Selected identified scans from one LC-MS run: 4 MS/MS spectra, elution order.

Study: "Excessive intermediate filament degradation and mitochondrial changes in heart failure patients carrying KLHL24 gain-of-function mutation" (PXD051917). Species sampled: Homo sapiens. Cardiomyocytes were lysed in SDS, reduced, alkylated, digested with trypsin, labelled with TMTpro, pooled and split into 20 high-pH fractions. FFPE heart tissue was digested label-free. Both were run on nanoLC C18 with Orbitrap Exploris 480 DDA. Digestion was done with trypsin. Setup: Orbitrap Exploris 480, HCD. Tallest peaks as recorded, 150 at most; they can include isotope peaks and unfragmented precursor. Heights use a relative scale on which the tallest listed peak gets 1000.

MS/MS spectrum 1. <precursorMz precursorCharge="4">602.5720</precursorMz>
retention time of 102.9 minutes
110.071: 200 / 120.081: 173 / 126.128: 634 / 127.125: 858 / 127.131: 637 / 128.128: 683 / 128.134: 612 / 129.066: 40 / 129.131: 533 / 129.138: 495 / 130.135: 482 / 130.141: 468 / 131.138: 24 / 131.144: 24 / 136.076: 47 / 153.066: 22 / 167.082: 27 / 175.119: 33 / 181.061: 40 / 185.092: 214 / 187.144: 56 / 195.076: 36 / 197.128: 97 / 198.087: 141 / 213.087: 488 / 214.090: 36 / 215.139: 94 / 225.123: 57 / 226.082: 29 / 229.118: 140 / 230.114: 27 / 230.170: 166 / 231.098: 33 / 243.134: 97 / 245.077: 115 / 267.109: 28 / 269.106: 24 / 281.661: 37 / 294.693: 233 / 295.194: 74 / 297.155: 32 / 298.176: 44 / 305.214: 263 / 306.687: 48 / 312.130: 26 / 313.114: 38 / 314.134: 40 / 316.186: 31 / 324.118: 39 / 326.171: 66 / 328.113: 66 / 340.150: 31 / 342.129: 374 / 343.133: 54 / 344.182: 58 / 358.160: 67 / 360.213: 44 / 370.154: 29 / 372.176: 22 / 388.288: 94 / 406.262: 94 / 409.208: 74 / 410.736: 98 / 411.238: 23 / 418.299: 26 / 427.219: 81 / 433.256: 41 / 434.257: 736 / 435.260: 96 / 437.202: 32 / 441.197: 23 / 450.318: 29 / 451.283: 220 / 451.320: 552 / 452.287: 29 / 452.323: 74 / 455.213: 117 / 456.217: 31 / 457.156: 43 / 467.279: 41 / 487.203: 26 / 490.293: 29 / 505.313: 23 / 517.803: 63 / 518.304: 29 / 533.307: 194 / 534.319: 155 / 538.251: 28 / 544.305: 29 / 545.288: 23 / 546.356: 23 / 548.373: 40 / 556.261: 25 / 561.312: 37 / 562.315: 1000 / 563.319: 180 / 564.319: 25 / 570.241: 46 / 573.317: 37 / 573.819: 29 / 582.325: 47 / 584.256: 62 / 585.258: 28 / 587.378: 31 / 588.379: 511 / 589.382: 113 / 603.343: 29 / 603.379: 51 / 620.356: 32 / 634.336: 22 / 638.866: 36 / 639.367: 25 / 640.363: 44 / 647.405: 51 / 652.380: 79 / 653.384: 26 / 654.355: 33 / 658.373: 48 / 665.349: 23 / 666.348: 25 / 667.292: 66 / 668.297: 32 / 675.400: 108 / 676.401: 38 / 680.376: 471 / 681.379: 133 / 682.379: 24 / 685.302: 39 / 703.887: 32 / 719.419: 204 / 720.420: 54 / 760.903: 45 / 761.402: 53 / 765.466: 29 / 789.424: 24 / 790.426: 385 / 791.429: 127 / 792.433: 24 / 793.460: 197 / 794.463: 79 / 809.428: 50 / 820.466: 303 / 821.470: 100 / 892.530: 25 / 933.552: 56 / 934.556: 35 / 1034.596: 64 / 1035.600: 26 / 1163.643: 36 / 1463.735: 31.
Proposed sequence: (tmtpro)-EQLDPDELETITMHK(tmtpro)
Match confidence: almost certain, 99%
Modified residues: a TMTpro tag on the N-terminus and a TMTpro tag on K15 | Theoretical neutral mass: 2406.2598 Da | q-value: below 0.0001 | Observed mass: 2406.259 Da
Peaks accounted for:
| m/z | ion |
|---|---|
| 110.071 | Imm-H |
| 126.128 | reporter |
| 127.125 | reporter |
| 127.131 | reporter |
| 128.128 | reporter |
| 128.134 | reporter |
| 129.131 | reporter |
| 129.138 | reporter |
| 130.135 | reporter |
| 130.141 | reporter |
| 131.138 | reporter |
| 131.144 | reporter |
| 185.092 | int(DP-CO) |
| 187.144 | int(TI-CO) |
| 197.128 | int(TI-H2O) |
| 213.087 | int(DP) |
| 214.090 | int(DP) M+1 |
| 215.139 | int(TI) |
| 225.123 | int(EL-H2O) |
| 229.118 | int(LD) |
| 231.098 | int(ET) |
| 243.134 | int(EL) |
| 245.077 | int(DE) |
| 269.106 | int(MH) |
| 294.693 | y2++ |
| 295.194 | y2++ M+1 |
| 298.176 | int(TIT-H2O) |
| 305.214 | intact tag |
| 316.186 | int(TIT) |
| 324.118 | int(PDE-H2O) |
| 326.171 | int(LDP) |
| 328.113 | int(DPD) |
| 340.150 | int(DEL-H2O) |
| 342.129 | int(PDE) |
| 343.133 | int(PDE) M+1 |
| 344.182 | int(LET) |
| 358.160 | int(DEL) |
| 360.213 | y3++ |
| 370.154 | int(TMH) |
| 372.176 | int(ELE) |
| 406.262 | a1 |
| 410.736 | y4++ |
| 411.238 | y4++ M+1 |
| 434.257 | b1 |
| 435.260 | b1 M+1 |
| 441.197 | int(LDPD) |
| 451.320 | y1 |
| 452.323 | y1 M+1 |
| 455.213 | int(PDEL) |
| 456.217 | int(PDEL) M+1 |
| 457.156 | int(DPDE) |
| 467.279 | y5++ |
| 487.203 | int(DELE) |
| 517.803 | y6++ |
| 518.304 | y6++ M+1 |
| 534.319 | a2 |
| 544.305 | b2-H2O |
| 545.288 | b2-NH3 |
| 562.315 | b2 |
| 563.319 | b2 M+1 |
| 564.319 | b2 M+2 |
| 573.317 | y7-H2O++ |
| 573.819 | y7-H2O++ M+1 |
| 582.325 | y7++ |
| 584.256 | int(PDELE) |
| 585.258 | int(PDELE) M+1 |
| 588.379 | y2 |
| 589.382 | y2 M+1 |
| 638.866 | y8++ |
| 639.367 | y8++ M+1 |
| 647.405 | a3 |
| 658.373 | b3-NH3 |
| 675.400 | b3 |
| 676.401 | b3 M+1 |
| 685.302 | int(PDELET) |
| 719.419 | y3 |
| 720.420 | y3 M+1 |
| 760.903 | y10++ |
| 761.402 | y10++ M+1 |
| 790.426 | b4 |
| 791.429 | b4 M+1 |
| 792.433 | b4 M+2 |
| 809.428 | y11++ |
| 820.466 | y4 |
| 821.470 | y4 M+1 |
| 933.552 | y5 |
| 934.556 | y5 M+1 |
| 1034.596 | y6 |
| 1035.600 | y6 M+1 |
| 1163.643 | y7 |

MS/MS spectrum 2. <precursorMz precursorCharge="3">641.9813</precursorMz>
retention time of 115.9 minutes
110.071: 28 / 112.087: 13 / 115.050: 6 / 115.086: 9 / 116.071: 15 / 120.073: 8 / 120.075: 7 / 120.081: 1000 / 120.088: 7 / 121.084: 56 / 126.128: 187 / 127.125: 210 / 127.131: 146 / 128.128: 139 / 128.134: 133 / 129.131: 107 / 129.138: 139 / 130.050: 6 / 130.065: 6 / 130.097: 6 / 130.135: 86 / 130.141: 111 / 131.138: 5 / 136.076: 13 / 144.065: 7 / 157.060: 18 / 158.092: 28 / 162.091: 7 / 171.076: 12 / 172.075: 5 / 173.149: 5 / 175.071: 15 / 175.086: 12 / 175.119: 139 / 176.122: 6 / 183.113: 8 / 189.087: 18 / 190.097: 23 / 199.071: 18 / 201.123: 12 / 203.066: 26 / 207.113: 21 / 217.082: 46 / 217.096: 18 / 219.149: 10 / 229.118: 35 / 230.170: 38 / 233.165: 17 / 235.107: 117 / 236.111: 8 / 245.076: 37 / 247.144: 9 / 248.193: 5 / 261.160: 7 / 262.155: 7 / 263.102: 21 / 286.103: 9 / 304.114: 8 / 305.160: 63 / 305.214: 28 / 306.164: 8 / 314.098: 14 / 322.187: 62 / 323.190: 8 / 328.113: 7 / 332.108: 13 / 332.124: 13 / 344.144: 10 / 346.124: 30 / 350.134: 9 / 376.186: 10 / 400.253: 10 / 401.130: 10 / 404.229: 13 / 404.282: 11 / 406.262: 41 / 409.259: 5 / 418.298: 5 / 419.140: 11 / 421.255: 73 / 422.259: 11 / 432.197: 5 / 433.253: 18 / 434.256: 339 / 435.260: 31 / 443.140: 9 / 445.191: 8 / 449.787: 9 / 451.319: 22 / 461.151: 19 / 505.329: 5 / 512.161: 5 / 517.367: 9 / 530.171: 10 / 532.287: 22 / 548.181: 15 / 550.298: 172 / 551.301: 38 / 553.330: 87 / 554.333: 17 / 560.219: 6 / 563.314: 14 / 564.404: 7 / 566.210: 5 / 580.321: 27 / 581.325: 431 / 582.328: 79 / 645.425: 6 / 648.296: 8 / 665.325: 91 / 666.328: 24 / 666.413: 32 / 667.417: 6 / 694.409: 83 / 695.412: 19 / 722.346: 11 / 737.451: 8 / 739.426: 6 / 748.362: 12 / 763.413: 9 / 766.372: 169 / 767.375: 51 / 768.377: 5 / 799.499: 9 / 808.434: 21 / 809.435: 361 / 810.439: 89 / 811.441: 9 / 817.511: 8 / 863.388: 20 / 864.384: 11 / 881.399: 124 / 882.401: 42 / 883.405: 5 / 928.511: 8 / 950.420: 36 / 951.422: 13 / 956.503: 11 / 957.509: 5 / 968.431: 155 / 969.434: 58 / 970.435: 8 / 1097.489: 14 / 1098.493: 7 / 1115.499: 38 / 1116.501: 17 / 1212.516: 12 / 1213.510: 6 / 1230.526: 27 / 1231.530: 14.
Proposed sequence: (tmtpro)-EFIDFSDTDEVFR
Match confidence: almost certain, 99%
Modified residues: a TMTpro tag on the N-terminus | Theoretical neutral mass: 1922.9223 Da | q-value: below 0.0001 | Observed mass: 1922.922 Da
Peaks accounted for:
| m/z | ion |
|---|---|
| 112.087 | Imm-R-NH3 |
| 120.081 | Imm-F |
| 121.084 | Imm-F M+1 |
| 126.128 | reporter |
| 127.125 | reporter |
| 127.131 | reporter |
| 128.128 | reporter |
| 128.134 | reporter |
| 129.131 | reporter |
| 129.138 | reporter |
| 130.135 | reporter |
| 130.141 | reporter |
| 131.138 | reporter |
| 158.092 | y1-NH3 |
| 175.071 | int(SD-CO) |
| 175.119 | y1 |
| 176.122 | y1 M+1 |
| 189.087 | int(DT-CO) |
| 199.071 | int(DT-H2O) |
| 201.123 | int(ID-CO) |
| 203.066 | int(SD) |
| 207.113 | int(FS-CO) |
| 217.082 | int(DT) |
| 217.096 | int(FS-H2O) |
| 219.149 | int(VF-CO) |
| 229.118 | int(ID) |
| 233.165 | int(FI-CO) |
| 235.107 | int(FS) |
| 236.111 | int(FS) M+1 |
| 245.076 | int(DE) |
| 247.144 | int(VF) |
| 261.160 | int(FI) |
| 263.102 | int(DF) |
| 286.103 | int(SDT-H2O) |
| 304.114 | int(SDT) |
| 305.160 | y2-NH3 |
| 305.214 | intact tag |
| 306.164 | y2-NH3 M+1 |
| 314.098 | int(DTD-H2O) |
| 322.187 | y2 |
| 323.190 | y2 M+1 |
| 328.113 | int(TDE-H2O) |
| 332.108 | int(DTD) |
| 332.124 | int(DFS-H2O) |
| 344.144 | int(DEV) |
| 346.124 | int(TDE) |
| 350.134 | int(DFS) |
| 376.186 | int(FID) |
| 404.229 | y3-NH3 |
| 406.262 | a1 |
| 419.140 | int(SDTD) |
| 421.255 | y3 |
| 422.259 | y3 M+1 |
| 432.197 | y7-H2O++ |
| 434.256 | b1 |
| 435.260 | b1 M+1 |
| 445.191 | int(TDEV) |
| 461.151 | int(DTDE) |
| 532.287 | y4-H2O |
| 550.298 | y4 |
| 551.301 | y4 M+1 |
| 553.330 | a2 |
| 554.333 | a2 M+1 |
| 563.314 | b2-H2O |
| 581.325 | b2 |
| 582.328 | b2 M+1 |
| 648.296 | y5-NH3 |
| 665.325 | y5 |
| 666.328 | y5 M+1 |
| 666.413 | a3 |
| 667.417 | a3 M+1 |
| 694.409 | b3 |
| 695.412 | b3 M+1 |
| 748.362 | y6-H2O |
| 766.372 | y6 |
| 767.375 | y6 M+1 |
| 768.377 | y6 M+2 |
| 809.435 | b4 |
| 810.439 | b4 M+1 |
| 811.441 | b4 M+2 |
| 863.388 | y7-H2O |
| 864.384 | y7-H2O M+1 |
| 881.399 | y7 |
| 882.401 | y7 M+1 |
| 883.405 | y7 M+2 |
| 928.511 | a5 |
| 950.420 | y8-H2O |
| 951.422 | y8-H2O M+1 |
| 956.503 | b5 |
| 957.509 | b5 M+1 |
| 968.431 | y8 |
| 969.434 | y8 M+1 |
| 970.435 | y8 M+2 |
| 1097.489 | y9-H2O |
| 1098.493 | y9-H2O M+1 |
| 1115.499 | y9 |
| 1116.501 | y9 M+1 |
| 1212.516 | y10-H2O |
| 1213.510 | y10-H2O M+1 |
| 1230.526 | y10 |
| 1231.530 | y10 M+1 |

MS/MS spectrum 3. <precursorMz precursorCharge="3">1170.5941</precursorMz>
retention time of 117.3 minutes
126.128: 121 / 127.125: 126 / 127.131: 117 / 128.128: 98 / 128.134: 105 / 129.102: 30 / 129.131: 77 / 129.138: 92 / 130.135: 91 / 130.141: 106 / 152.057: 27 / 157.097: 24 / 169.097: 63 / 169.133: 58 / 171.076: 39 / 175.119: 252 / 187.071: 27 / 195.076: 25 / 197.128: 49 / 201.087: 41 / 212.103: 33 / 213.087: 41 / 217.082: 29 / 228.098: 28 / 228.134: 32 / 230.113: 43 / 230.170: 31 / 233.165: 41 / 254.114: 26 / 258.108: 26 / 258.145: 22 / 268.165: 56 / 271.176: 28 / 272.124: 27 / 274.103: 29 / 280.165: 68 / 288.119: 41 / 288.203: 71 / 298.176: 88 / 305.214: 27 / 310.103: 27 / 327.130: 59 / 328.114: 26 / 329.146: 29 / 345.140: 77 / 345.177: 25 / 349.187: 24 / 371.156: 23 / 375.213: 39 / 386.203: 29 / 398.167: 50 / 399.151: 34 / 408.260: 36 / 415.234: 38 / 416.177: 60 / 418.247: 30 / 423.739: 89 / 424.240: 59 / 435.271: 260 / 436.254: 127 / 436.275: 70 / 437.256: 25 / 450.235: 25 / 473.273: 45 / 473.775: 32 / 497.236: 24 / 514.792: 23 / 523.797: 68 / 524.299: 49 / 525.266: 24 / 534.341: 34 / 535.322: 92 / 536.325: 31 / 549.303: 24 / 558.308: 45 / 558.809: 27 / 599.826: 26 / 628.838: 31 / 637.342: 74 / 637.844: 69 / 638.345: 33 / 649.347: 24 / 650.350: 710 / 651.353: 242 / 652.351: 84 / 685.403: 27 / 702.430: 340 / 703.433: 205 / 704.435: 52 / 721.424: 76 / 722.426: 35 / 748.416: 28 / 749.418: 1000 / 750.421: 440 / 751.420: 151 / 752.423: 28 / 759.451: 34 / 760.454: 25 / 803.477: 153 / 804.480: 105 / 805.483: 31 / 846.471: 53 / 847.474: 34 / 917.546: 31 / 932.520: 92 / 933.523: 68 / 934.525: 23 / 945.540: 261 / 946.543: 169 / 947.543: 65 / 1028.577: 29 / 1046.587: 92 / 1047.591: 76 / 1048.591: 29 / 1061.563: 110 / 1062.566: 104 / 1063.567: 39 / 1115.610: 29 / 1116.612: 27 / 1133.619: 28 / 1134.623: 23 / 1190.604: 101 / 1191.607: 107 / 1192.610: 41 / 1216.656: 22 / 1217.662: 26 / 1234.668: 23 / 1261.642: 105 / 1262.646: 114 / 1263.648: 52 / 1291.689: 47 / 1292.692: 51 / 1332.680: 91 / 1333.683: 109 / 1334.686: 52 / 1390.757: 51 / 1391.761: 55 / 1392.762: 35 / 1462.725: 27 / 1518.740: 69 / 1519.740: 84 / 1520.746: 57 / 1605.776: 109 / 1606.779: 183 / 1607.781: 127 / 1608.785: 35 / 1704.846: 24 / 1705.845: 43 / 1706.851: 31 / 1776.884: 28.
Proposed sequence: (tmtpro)-MVDVPVTSTGVQTDAVSGEAAEEETPAVFIR
Match confidence: almost certain, 99%
Modified residues: a TMTpro tag on the N-terminus | Theoretical neutral mass: 3508.7568 Da | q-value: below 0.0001 | Observed mass: 3508.760 Da
Peaks accounted for:
| m/z | ion |
|---|---|
| 126.128 | reporter |
| 127.125 | reporter |
| 127.131 | reporter |
| 128.128 | reporter |
| 128.134 | reporter |
| 129.102 | int(GV-CO) |
| 129.131 | reporter |
| 129.138 | reporter |
| 130.135 | reporter |
| 130.141 | reporter |
| 157.097 | int(GV) |
| 169.097 | int(PA) |
| 169.133 | int(VP-CO) |
| 175.119 | y1 |
| 187.071 | int(DA) |
| 197.128 | int(VP) |
| 201.087 | int(EA) |
| 212.103 | int(QT-H2O) |
| 217.082 | int(TD) |
| 228.134 | int(VQ) |
| 230.113 | int(QT) |
| 254.114 | int(EAA-H2O) |
| 258.108 | int(GEA) |
| 258.145 | int(TGV) |
| 268.165 | int(PAV) |
| 271.176 | y2-NH3 |
| 272.124 | int(EAA) |
| 274.103 | int(SGE) |
| 280.165 | int(PVT-H2O) |
| 288.119 | int(TDA) |
| 288.203 | y2 |
| 298.176 | int(PVT) |
| 305.214 | intact tag |
| 327.130 | int(QTD-H2O) |
| 329.146 | int(GEAA) |
| 345.140 | int(QTD) |
| 345.177 | int(STGV) |
| 386.203 | int(TGVQ) |
| 408.260 | a1 |
| 415.234 | int(PAVF) |
| 416.177 | int(QTDA) |
| 418.247 | y3-NH3 |
| 435.271 | y3 |
| 436.254 | b1 |
| 436.275 | y3 M+1 |
| 437.256 | b1 M+1 |
| 534.341 | y4 |
| 535.322 | b2 |
| 536.325 | b2 M+1 |
| 650.350 | b3 |
| 651.353 | b3 M+1 |
| 652.351 | b3 M+2 |
| 685.403 | y6-NH3 |
| 702.430 | y6 |
| 703.433 | y6 M+1 |
| 704.435 | y6 M+2 |
| 721.424 | a4 |
| 722.426 | a4 M+1 |
| 749.418 | b4 |
| 750.421 | b4 M+1 |
| 751.420 | b4 M+2 |
| 752.423 | b4 M+3 |
| 803.477 | y7 |
| 804.480 | y7 M+1 |
| 805.483 | y7 M+2 |
| 846.471 | b5 |
| 847.474 | b5 M+1 |
| 917.546 | a6 |
| 932.520 | y8 |
| 933.523 | y8 M+1 |
| 934.525 | y8 M+2 |
| 945.540 | b6 |
| 946.543 | b6 M+1 |
| 947.543 | b6 M+2 |
| 1028.577 | b7-H2O |
| 1046.587 | b7 |
| 1047.591 | b7 M+1 |
| 1048.591 | b7 M+2 |
| 1061.563 | y9 |
| 1062.566 | y9 M+1 |
| 1063.567 | y9 M+2 |
| 1115.610 | b8-H2O |
| 1116.612 | b8-H2O M+1 |
| 1133.619 | b8 |
| 1134.623 | b8 M+1 |
| 1190.604 | y10 |
| 1191.607 | y10 M+1 |
| 1192.610 | y10 M+2 |
| 1216.656 | b9-H2O |
| 1217.662 | b9-H2O M+1 |
| 1234.668 | b9 |
| 1261.642 | y11 |
| 1262.646 | y11 M+1 |
| 1263.648 | y11 M+2 |
| 1291.689 | b10 |
| 1292.692 | b10 M+1 |
| 1332.680 | y12 |
| 1333.683 | y12 M+1 |
| 1334.686 | y12 M+2 |
| 1390.757 | b11 |
| 1391.761 | b11 M+1 |
| 1392.762 | b11 M+2 |
| 1518.740 | y14 |
| 1519.740 | y14 M+1 |
| 1520.746 | y14 M+2 |
| 1605.776 | y15 |
| 1606.779 | y15 M+1 |
| 1607.781 | y15 M+2 |
| 1608.785 | y15 M+3 |
| 1704.846 | y16 |
| 1705.845 | y16 M+1 |
| 1706.851 | y16 M+2 |

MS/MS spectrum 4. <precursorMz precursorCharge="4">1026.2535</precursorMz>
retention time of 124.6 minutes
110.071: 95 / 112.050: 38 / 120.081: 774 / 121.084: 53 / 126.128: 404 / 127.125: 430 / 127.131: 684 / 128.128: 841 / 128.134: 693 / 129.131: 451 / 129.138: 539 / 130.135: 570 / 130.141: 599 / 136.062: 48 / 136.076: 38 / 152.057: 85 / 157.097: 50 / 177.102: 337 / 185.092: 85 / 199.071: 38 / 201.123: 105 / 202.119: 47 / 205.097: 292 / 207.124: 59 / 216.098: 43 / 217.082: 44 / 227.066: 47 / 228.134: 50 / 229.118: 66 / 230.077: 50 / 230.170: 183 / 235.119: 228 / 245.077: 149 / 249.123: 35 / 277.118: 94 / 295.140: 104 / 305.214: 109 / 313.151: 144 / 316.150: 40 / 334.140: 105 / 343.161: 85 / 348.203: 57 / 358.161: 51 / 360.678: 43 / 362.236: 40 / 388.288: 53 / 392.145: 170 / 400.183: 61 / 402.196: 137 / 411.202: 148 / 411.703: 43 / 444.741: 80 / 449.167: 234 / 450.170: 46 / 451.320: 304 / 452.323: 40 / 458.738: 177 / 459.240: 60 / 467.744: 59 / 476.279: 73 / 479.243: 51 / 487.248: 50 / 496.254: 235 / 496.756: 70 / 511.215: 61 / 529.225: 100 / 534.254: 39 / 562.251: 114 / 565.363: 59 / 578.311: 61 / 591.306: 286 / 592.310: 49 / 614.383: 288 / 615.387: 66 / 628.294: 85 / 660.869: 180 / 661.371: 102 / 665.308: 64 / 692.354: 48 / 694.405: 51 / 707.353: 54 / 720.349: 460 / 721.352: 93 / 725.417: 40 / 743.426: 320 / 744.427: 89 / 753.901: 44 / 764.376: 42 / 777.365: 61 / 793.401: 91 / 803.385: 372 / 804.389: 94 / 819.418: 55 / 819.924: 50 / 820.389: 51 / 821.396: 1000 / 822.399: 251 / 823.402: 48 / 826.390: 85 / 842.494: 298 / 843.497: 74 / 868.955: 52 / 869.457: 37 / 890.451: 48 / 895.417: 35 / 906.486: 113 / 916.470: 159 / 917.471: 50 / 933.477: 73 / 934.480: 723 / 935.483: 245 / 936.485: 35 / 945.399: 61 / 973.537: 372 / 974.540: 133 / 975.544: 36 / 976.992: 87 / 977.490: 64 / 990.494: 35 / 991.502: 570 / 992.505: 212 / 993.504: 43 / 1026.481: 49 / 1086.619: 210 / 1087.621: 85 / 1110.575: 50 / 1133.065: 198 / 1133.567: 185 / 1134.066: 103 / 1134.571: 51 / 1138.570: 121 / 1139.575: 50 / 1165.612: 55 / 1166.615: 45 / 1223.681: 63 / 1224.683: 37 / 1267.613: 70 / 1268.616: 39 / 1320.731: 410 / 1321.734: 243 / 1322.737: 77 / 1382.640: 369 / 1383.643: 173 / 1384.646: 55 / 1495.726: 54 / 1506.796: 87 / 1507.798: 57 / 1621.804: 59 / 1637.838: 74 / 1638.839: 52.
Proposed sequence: (tmtpro)-GNDETIGFEDILNDPSQSEVMGEPHLMVEYK(tmtpro)
Match confidence: almost certain, 99%
Modified residues: a TMTpro tag on the N-terminus and a TMTpro tag on K31 | Theoretical neutral mass: 4100.9844 Da | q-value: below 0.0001 | Observed mass: 4100.985 Da
Peaks accounted for:
| m/z | ion |
|---|---|
| 110.071 | Imm-H |
| 120.081 | Imm-F |
| 121.084 | Imm-F M+1 |
| 126.128 | reporter |
| 127.125 | reporter |
| 127.131 | reporter |
| 128.128 | reporter |
| 128.134 | reporter |
| 129.131 | reporter |
| 129.138 | reporter |
| 130.135 | reporter |
| 130.141 | reporter |
| 136.076 | Imm-Y |
| 157.097 | int(PS-CO) |
| 177.102 | int(GF-CO) |
| 185.092 | int(PS) |
| 199.071 | int(SE-H2O) |
| 201.123 | int(DI-CO) |
| 205.097 | int(GF) |
| 207.124 | int(PH-CO) |
| 216.098 | int(SQ) |
| 217.082 | int(SE) |
| 227.066 | int(DE-H2O) |
| 228.134 | int(LN) |
| 229.118 | int(DI) |
| 230.077 | int(ND) |
| 235.119 | int(PH) |
| 245.077 | int(DE) |
| 249.123 | int(FE-CO) |
| 277.118 | int(FE) |
| 295.140 | int(PSQ-H2O) |
| 305.214 | intact tag |
| 313.151 | int(PSQ) |
| 316.150 | int(SEV) |
| 334.140 | int(GFE) |
| 343.161 | int(LND) |
| 348.203 | int(PHL) |
| 358.161 | int(EDI) |
| 362.236 | b1 |
| 392.145 | int(FED) |
| 400.183 | int(PSQS) |
| 449.167 | int(GFED) |
| 450.170 | int(GFED) M+1 |
| 451.320 | y1 |
| 452.323 | y1 M+1 |
| 476.279 | b2 |
| 479.243 | int(PHLM) |
| 529.225 | int(PSQSE) |
| 578.311 | int(PHLMV) |
| 591.306 | b3 |
| 592.310 | b3 M+1 |
| 614.383 | y2 |
| 615.387 | y2 M+1 |
| 628.294 | int(PSQSEV) |
| 660.869 | y8++ |
| 661.371 | y8++ M+1 |
| 692.354 | a4 |
| 707.353 | int(PHLMVE) |
| 720.349 | b4 |
| 721.352 | b4 M+1 |
| 725.417 | y3-H2O |
| 743.426 | y3 |
| 744.427 | y3 M+1 |
| 753.901 | y10++ |
| 793.401 | a5 |
| 803.385 | b5-H2O |
| 804.389 | b5-H2O M+1 |
| 819.418 | y11++ |
| 819.924 | y11++ M+1 |
| 821.396 | b5 |
| 822.399 | b5 M+1 |
| 823.402 | b5 M+2 |
| 842.494 | y4 |
| 843.497 | y4 M+1 |
| 868.955 | y12++ |
| 869.457 | y12++ M+1 |
| 906.486 | a6 |
| 916.470 | b6-H2O |
| 917.471 | b6-H2O M+1 |
| 933.477 | y13++ |
| 934.480 | b6 |
| 935.483 | b6 M+1 |
| 936.485 | b6 M+2 |
| 973.537 | y5 |
| 974.540 | y5 M+1 |
| 975.544 | y5 M+2 |
| 976.992 | y14++ |
| 977.490 | y14++ M+1 |
| 991.502 | b7 |
| 992.505 | b7 M+1 |
| 993.504 | b7 M+2 |
| 1086.619 | y6 |
| 1087.621 | y6 M+1 |
| 1110.575 | a8 |
| 1133.065 | y17++ |
| 1133.567 | y17++ M+1 |
| 1134.066 | y17++ M+2 |
| 1134.571 | y17++ M+3 |
| 1138.570 | b8 |
| 1139.575 | b8 M+1 |
| 1223.681 | y7 |
| 1224.683 | y7 M+1 |
| 1267.613 | b9 |
| 1268.616 | b9 M+1 |
| 1320.731 | y8 |
| 1321.734 | y8 M+1 |
| 1322.737 | y8 M+2 |
| 1382.640 | b10 |
| 1383.643 | b10 M+1 |
| 1384.646 | b10 M+2 |
| 1495.726 | b11 |
| 1506.796 | y10 |
| 1507.798 | y10 M+1 |
| 1637.838 | y11 |
| 1638.839 | y11 M+1 |